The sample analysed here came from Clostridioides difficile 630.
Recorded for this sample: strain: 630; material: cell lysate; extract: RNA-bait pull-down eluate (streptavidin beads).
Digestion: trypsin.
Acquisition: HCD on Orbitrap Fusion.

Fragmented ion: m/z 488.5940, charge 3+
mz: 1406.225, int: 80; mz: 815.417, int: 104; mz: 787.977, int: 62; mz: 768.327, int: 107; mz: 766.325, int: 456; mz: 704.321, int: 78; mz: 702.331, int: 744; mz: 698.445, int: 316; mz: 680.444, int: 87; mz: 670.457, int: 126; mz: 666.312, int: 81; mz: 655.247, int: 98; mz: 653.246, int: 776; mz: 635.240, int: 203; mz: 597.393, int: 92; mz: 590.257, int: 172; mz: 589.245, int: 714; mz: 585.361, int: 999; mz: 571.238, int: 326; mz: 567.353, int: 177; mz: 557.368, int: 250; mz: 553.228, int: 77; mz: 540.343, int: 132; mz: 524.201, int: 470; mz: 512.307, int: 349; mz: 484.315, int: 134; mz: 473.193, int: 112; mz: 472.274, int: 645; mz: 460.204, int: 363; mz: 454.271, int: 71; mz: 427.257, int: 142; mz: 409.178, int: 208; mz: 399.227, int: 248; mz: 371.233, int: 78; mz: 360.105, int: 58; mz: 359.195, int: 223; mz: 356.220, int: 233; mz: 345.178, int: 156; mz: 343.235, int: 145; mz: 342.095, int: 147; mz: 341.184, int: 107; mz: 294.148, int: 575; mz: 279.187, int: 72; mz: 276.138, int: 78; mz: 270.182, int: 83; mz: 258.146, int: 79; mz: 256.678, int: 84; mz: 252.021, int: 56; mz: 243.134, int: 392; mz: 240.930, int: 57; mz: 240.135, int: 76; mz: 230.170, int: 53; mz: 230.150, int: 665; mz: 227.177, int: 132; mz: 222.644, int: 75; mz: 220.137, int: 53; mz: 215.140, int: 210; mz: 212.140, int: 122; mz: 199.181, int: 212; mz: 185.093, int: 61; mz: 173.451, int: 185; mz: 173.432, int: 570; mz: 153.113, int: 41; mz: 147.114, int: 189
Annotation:
y1	147.11
internal-LI-CO	199.18
b2-H2O	212.14
internal-EL-CO	215.14
internal-LI	227.18
b2	230.15
internal-KE-H2O	240.14
internal-EL	243.13
internal-KE	258.15
y2-H2O	276.14
y2	294.15
b3-H2O	341.18
internal-EDD-H2O	342.10
y3-CH4SO	345.18
internal-ELI	356.22
b3	359.20
internal-EDD	360.11
y3	409.18
b4-H2O	454.27
y4-CH4SO	460.20
b4	472.27
internal-KELI	484.32
y4	524.20
a5	557.37
b5-H2O	567.35
b5	585.36
y5-CH4SO	589.25
y5-H2O	635.24
y5	653.25
b6-H2O	680.44
b6	698.45
y6-CH4SO	702.33
y6	766.33
y7-CH4SO	815.42
Proposed peptide: TKELIILEDDM(ox)K (99%)
PTMs: oxidation on M11; Elemental formula: C63H110N14O23S; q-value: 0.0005; From protein: Ferredoxin--NADP(+) reductase subunit alpha (CD630_15360, Q18C55); Protein positions: 143-154; Neutral mass: 1462.760 Da; Residues the ladder does not order: T1-K2